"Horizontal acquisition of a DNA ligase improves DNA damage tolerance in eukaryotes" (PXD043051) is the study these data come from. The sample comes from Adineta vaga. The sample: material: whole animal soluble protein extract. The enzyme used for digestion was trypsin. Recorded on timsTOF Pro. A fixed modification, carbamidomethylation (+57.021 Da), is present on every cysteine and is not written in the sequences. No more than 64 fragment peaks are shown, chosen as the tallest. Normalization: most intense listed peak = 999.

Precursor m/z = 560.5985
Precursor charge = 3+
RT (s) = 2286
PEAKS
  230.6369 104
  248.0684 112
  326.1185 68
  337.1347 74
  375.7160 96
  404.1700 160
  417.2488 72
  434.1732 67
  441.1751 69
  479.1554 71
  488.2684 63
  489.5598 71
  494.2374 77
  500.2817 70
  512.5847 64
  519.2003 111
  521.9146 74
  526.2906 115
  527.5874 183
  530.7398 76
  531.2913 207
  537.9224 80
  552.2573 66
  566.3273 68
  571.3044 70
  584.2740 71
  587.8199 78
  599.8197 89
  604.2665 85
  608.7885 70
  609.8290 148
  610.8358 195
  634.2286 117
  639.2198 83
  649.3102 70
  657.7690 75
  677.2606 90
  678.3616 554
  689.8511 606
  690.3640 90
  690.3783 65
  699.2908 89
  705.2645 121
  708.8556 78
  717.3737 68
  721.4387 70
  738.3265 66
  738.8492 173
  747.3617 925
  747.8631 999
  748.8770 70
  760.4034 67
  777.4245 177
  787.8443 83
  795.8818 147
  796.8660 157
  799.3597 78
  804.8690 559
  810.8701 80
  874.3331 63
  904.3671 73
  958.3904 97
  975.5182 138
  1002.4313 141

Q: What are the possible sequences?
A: ADDCSRPTVFNEIR
Estimated probability: 99%
Next best: none close

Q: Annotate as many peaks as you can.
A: y12++ iso1 747.8631; y12++ 747.3617; y11++ 689.8511; y13++ 804.8690; y5 678.3616; y4 531.2913; y6 777.4245; y12-NH3++ 738.8492; int. CSR 404.1700; y10++ 609.8290; y13-H2O++ 795.8818; b9 1002.4313; y8 975.5182; b6 705.2645; int. CS 248.0684; int. DCSR 519.2003; y3 417.2488; y9++ 566.3273; y6-NH3 760.4034; y8++ 488.2684

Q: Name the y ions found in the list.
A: y3, y4, y5, y6, y8, y9, y10, y11, y12 and y13.

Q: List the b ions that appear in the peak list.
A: b6 and b9.

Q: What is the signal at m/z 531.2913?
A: m/z 531.2913 is labelled y4, which refers to the last 4 residues (NEIR), charge 1+.

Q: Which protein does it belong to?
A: Sodefrin repeats A (B3G3Z6), residues 1540 to 1553; number of other genes with the same peptide: 1.